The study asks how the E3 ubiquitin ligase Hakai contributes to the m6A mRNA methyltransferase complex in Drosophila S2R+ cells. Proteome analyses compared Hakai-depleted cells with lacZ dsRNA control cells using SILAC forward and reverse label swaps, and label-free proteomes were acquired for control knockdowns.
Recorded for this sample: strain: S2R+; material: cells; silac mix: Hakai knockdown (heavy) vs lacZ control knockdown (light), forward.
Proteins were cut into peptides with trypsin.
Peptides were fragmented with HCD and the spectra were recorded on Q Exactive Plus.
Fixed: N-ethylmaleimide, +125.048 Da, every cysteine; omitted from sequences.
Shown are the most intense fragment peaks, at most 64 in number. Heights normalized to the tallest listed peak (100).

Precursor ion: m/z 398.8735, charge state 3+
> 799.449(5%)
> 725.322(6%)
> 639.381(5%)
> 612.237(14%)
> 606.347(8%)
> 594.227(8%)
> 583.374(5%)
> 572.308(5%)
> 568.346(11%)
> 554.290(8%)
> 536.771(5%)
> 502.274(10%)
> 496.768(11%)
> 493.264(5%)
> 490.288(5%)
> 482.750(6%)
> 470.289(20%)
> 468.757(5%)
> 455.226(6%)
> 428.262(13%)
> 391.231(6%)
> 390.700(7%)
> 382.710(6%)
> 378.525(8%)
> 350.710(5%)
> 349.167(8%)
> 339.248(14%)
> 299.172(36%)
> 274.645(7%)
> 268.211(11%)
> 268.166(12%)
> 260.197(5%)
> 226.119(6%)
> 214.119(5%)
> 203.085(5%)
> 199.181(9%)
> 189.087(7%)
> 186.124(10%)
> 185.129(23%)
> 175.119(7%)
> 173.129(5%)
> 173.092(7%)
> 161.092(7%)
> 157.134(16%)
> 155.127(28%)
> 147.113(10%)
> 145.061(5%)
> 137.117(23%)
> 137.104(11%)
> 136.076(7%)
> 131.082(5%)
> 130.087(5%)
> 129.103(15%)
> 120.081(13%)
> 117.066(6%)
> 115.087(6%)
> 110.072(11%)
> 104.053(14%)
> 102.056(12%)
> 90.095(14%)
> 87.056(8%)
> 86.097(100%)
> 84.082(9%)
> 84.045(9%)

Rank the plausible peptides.
- SGNHSEIMALK(+8.01)	almost certain

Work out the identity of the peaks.
84.045 imm(E-H2O), 86.097 imm(L/I), 87.056 imm(N), 102.056 imm(E), 104.053 imm(M), 110.072 imm(H), 117.066 a2, 137.117 y1-H2O, 145.061 b2, 155.127 y1, 268.211 y2, 339.248 y3, 468.757 y8++, 470.289 y4, 554.290 y10++, 583.374 y5, 594.227 b6-H2O, 612.237 b6, 725.322 b7, 799.449 y7

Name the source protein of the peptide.
Rho GTPase-activating protein 68F (RhoGAP68F, Q9VTU3), residues 317 to 327.

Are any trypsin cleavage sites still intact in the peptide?
Missed cleavages: none.

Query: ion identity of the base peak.
The ion imm(L/I) gives the peak at m/z 86.097; it corresponds to the immonium ion of leucine or isoleucine.

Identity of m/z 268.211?
Peak m/z 268.211 -> y2: the last 2 residues (LK), charge 1+.